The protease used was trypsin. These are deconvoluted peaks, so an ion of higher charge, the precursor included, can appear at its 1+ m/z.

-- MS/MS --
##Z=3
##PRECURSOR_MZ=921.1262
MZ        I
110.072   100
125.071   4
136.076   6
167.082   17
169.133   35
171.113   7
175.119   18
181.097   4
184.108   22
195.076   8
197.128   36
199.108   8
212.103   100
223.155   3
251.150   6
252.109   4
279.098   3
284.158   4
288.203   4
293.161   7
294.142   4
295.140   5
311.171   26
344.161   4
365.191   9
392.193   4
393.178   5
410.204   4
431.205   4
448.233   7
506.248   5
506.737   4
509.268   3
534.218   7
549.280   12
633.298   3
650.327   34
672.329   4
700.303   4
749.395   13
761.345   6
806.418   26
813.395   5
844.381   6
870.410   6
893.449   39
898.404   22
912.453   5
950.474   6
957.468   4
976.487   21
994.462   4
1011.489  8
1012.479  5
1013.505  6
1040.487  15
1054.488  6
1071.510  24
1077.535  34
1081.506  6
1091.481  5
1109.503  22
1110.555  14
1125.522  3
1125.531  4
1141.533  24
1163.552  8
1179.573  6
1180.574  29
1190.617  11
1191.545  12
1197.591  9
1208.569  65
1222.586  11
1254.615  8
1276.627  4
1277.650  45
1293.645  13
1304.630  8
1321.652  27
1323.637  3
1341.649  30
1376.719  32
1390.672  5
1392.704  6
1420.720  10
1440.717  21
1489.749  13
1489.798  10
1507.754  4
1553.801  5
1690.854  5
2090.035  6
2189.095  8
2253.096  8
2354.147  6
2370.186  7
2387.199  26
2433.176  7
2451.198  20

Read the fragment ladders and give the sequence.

The precursor ion at m/z 921.1262 carries charge 3+, so its neutral mass is 2760.357 Da.

y series from the C-terminal end, starting value H2O + H+ (19.018):
y1 175.119: +156.101 = R
y2 288.203: +113.084 = L/I
y3 448.233: +160.030 = C(+57.02)
y4 549.280: +101.047 = T
y5 650.327: +101.047 = T
y6 749.395: +99.068 = V
y7 806.418: +57.023 = G
y8 893.449: +87.031 = S
y9 1040.487: +147.038 = M(+15.99)
y10 1141.533: +101.046 = T
y11 1254.615: +113.082 = L/I
y12 1341.649: +87.034 = S
y13 1440.717: +99.068 = V
y14 1553.801: +113.084 = L/I
y15 1690.854: +137.053 = H
y 2090.035: +399.181 = an unresolved gap
y 2253.096: +163.061 = Y
y 2354.147: +101.051 = T
y 2451.198: +97.051 = P
Remainder from the last y ion to MH+: 310.17 = an unresolved gap

The b ions, taken from the N-terminus, build up from a proton (1.007):
b2 197.128: +196.121 = a gap consistent with P + V
b3 311.171: +114.043 = N
b5 509.268: +198.097 = a gap consistent with P + T
b6 672.329: +163.061 = Y
b8 844.381: +172.052 = a gap consistent with D + G
b9 957.468: +113.087 = L/I
b10 1071.510: +114.042 = N
b11 1208.569: +137.059 = H
b12 1321.652: +113.083 = L/I
b13 1420.720: +99.068 = V
b14 1507.754: +87.034 = S

These steps get as far as {196.121}NPTY{172.052}LNHLVSLTM(ox)SGVTTC(cam)LR, leaving the gaps open. Mass does not tell L from I, so L stands for either.

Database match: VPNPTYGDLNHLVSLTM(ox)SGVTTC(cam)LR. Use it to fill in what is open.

- VP: calculated 196.121, observed 196.121
- GD: calculated 172.048, observed 172.052
Calculated mass 2760.357 Da; observed 2760.357 Da.

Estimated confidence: secure, 99%
Fragment assignments: 110.072 (imm(H)), 136.076 (imm(Y)), 169.133 (a2), 171.113 (int(PT-CO)), 175.119 (y1), 181.097 (int(PT-H2O)), 184.108 (int(PN-CO)), 197.128 (b2), 199.108 (int(PT)), 212.103 (int(PN)), 223.155 (int(HL-CO)), 251.150 (int(HL)), 252.109 (int(NH)), 288.203 (y2), 293.161 (b3-H2O), 294.142 (b3-NH3), 311.171 (b3), 365.191 (int(LNH)), 410.204 (int(PNPT)), 431.205 (y3-NH3), 448.233 (y3), 509.268 (b5), 534.218 (int(PTYGD)), 549.280 (y4), 633.298 (y5-NH3), 650.327 (y5), 672.329 (b6), 749.395 (y6), 806.418 (y7), 844.381 (b8), 893.449 (y8), 957.468 (b9), 976.487 (y9-CH4SO), 1040.487 (y9), 1054.488 (b10-NH3), 1071.510 (b10), 1077.535 (y10-CH4SO), 1141.533 (y10), 1180.574 (a11), 1190.617 (y11-CH4SO), 1191.545 (b11-NH3), 1208.569 (b11), 1254.615 (y11), 1277.650 (y12-CH4SO), 1304.630 (b12-NH3), 1321.652 (b12), 1323.637 (y12-H2O), 1341.649 (y12), 1376.719 (y13-CH4SO), 1420.720 (b13), 1440.717 (y13), 1489.749 (b14-H2O), 1489.798 (y14-CH4SO), 1507.754 (b14), 1553.801 (y14), 1690.854 (y15), 2090.035 (y19), 2189.095 (y20-CH4SO), 2253.096 (y20), 2354.147 (y21), 2387.199 (y22-CH4SO), 2433.176 (y22-H2O), 2451.198 (y22)